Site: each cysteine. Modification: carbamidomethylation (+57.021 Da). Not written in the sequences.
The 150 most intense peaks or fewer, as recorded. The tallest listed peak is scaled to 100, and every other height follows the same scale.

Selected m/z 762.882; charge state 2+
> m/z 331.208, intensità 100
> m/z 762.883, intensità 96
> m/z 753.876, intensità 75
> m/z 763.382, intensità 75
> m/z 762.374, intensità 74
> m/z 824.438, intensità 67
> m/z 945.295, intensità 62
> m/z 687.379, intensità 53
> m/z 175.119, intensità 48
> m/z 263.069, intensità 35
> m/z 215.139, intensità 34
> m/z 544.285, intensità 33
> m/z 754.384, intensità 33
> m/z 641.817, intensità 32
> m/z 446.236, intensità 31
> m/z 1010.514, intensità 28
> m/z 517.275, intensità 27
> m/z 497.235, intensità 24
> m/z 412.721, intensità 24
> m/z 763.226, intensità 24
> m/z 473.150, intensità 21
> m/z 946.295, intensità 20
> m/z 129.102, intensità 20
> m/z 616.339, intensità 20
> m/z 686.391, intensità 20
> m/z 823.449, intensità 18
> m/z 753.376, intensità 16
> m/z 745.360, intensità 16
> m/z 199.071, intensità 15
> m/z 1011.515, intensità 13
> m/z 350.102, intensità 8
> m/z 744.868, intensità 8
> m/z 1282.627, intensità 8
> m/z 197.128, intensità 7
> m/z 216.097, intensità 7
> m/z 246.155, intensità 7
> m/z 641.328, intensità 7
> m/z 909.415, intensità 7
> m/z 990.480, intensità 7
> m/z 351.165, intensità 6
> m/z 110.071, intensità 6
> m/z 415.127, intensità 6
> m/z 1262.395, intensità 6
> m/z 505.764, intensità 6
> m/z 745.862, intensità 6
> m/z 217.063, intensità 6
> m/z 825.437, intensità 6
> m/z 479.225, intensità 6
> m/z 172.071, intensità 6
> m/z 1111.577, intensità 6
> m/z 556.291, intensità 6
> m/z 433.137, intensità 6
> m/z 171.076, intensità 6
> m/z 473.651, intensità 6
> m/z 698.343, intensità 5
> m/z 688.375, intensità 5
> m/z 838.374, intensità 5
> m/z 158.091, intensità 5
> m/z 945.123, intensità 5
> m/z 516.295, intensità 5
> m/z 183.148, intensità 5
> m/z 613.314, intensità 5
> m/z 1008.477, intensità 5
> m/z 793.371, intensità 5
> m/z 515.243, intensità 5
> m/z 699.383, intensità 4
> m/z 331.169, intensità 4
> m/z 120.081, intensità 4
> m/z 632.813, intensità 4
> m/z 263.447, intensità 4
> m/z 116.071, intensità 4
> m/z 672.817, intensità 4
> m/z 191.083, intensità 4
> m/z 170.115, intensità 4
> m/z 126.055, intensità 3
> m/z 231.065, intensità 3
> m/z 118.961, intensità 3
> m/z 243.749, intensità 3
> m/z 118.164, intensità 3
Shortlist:
1) EIGNTWHAVAN(+0.98)GVR (0.99)
Mods: deamidation on N11
Formula: C66H101N21O21
Monoisotopic mass: 1523.7481 Da
Share of listed intensity explained: 62%
Cleavages seen: 11 of 13
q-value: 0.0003
Protein: Myb-like domain-containing protein (TRIADDRAFT_51630, B3RK55)
Order not shown by the fragments: E1-I2, G12-V13
Peak identities:
175.119 → y1
331.208 → y3
446.236 → y4
517.275 → y5
616.339 → y6
687.379 → y7
824.438 → y8
412.721 → y8++
1010.514 → y9
505.764 → y9++
1111.577 → y10
556.291 → y10++
613.314 → y11++
1282.627 → y12
641.817 → y12++
515.243 → b5
838.374 → b7
909.415 → b8
1008.477 → b9
158.091 → y1-NH3
632.813 → y12-H2O++
497.235 → b5-H2O
990.480 → b9-H2O
215.139 → a2
753.876 → precursor-H2O++
762.883 → precursor++
172.071 → internal GN
216.097 → internal NT
110.071 → imm H
754.384 → precursor-H2O++ isotope
763.382 → precursor++ isotope
825.437 → y8 isotope
1011.515 → y9 isotope

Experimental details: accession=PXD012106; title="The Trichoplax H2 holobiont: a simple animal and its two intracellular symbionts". Origin (species): Trichoplax sp. H2. Conditions of this sample: material: whole animals. The digest was prepared with trypsin. Instrument used: Q Exactive. Fragmentation used: HCD.